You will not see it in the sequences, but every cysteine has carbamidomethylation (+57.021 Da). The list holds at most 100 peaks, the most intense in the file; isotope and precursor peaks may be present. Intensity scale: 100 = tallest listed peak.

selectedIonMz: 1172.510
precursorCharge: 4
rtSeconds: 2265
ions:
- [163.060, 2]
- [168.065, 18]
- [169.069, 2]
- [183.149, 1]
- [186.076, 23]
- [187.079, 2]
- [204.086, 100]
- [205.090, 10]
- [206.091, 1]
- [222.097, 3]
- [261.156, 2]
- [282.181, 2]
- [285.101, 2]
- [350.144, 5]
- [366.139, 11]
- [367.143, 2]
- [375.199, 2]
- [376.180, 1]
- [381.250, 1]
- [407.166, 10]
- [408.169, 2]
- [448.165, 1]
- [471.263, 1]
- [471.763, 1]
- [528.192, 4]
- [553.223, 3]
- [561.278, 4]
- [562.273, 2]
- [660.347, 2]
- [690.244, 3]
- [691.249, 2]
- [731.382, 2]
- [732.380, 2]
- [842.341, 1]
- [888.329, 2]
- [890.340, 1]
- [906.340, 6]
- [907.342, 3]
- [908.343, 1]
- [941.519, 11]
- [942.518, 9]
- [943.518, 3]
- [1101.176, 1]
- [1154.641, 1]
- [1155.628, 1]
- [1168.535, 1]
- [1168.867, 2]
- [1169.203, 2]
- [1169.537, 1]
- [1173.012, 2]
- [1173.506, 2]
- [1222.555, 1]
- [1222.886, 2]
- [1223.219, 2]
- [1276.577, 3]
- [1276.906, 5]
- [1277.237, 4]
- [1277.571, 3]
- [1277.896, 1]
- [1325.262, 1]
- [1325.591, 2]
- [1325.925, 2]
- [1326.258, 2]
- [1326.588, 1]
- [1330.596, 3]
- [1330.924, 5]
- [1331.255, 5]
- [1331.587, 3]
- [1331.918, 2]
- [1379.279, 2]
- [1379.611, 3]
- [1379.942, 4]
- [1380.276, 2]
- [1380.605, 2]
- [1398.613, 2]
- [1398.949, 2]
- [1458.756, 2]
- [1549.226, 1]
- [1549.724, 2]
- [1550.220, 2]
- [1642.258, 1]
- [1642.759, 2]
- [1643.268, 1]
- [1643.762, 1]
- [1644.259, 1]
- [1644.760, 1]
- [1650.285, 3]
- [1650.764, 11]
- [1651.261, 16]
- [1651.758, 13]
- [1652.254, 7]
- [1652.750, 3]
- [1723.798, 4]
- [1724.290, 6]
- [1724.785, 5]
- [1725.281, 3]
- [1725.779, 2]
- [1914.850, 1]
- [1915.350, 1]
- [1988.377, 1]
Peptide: not identified
Measured neutral mass: 4686.011 Da

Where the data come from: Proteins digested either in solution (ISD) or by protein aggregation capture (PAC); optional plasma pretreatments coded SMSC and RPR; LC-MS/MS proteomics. Cleavage enzyme: trypsin. Dissociation method: HCD.